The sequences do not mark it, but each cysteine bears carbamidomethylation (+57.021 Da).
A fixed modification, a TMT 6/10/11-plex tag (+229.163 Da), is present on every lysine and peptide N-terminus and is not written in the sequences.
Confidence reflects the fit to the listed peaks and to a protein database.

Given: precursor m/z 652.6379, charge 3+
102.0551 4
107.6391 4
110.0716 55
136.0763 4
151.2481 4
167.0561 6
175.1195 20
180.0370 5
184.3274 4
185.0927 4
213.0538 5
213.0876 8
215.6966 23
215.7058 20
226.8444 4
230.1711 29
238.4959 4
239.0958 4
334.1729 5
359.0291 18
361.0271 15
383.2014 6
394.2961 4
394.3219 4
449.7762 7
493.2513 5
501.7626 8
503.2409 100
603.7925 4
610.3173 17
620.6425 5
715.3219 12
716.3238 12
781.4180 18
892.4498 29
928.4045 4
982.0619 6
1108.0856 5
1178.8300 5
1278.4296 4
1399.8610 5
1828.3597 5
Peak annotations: 175.1195 y1 +R, 503.2409 y4 +PCA, 715.3219 y6 +PD, 610.3173 b4, 334.1729 b5 2+ +G, 892.4498 b7 +PQ, 185.0927 int(PD-CO), 213.0876 int(PD), 110.0716 imm H, 230.1711 whole tag
ID: AHGDGPQHPDPDPCAR 0.90
Modified residues: only the fixed ones; Error: +0.6 ppm; Matched intensity: 55%; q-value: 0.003; From protein: Protein Aster-A (GRAMD1A, Q96CP6); Location: 563-578; Taxon: Homo sapiens; Precursor neutral mass: 1954.892 Da

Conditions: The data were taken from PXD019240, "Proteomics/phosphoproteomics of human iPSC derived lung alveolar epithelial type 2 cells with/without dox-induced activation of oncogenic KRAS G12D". The specimen is from Homo sapiens. The enzyme used for digestion was trypsin. The mass spectrometer used for acquisition was Q Exactive HF-X. Peaks come from MaxQuant's processed lists, in which most multiply charged fragments are given as 1+.